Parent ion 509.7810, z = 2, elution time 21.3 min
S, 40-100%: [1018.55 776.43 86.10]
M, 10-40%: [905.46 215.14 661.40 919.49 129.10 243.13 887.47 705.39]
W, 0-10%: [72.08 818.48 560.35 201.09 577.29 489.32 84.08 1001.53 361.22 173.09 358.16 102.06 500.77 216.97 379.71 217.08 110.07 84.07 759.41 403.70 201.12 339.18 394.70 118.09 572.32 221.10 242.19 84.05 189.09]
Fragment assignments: 118.09: y1, 361.22: y3, 489.32: y4, 560.35: y5, 661.40: y6, 776.43: y7, 905.46: y8, 243.13: b2, 358.16: b3, 759.41: y7-NH3, 379.71: y7-H2O^2, 887.47: y8-H2O, 215.14: a2, 500.77: parent-H2O^2, 1018.55: parent, 173.09: int TA, 189.09: int DT-CO, 217.08: int DT, 72.08: immonium V, 84.05: immonium E-H2O, 84.08: immonium K-NH3, 86.10: immonium L/I, 102.06: immonium E
Interpretation: LEDTAKRSV, probability 0.99
Modifications: none | Molecular formula: C42H75N13O16 | Monoisotopic mass: 1017.5455 Da | Mass error: +1.9 ppm | Intensity explained: 79% | Protein match: TBC1 domain family member 9B (TBC1D9B, Q66K14) | Position in protein: 797-805 | Neutral mass: 1017.547 Da | Stretches of unproven order: R7-S8

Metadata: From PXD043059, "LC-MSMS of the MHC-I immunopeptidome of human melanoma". This sample is of Homo sapiens origin. Conditions of this sample: extract: MHC class I immunoprecipitated peptides. Undigested sample; no protease applied. Instrument for these spectra: orbitrap.